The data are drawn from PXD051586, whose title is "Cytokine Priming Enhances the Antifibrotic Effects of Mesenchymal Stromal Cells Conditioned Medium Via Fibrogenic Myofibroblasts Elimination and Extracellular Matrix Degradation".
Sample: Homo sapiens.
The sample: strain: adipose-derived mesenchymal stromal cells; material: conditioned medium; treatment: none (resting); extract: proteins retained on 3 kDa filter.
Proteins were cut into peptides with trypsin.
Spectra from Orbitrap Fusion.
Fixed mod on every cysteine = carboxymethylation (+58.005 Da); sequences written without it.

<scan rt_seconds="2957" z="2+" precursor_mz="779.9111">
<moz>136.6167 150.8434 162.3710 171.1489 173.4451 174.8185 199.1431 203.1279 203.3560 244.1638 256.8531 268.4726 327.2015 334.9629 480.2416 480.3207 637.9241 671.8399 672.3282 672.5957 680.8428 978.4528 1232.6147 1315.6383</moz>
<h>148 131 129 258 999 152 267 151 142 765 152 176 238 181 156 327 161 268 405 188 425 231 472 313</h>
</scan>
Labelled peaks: 171.15 (a2), 199.14 (b2), 244.16 (y2), 327.20 (b3), 671.84 (y12-H2O 2+), 672.33 (y12-NH3 2+), 680.84 (y12 2+), 1232.61 (y11), 1315.64 (b12)
Leading candidate: VVQCSDLGLDKVPK
Match confidence: low, 60%
Also possible: none
Neutral mass: 1557.808 Da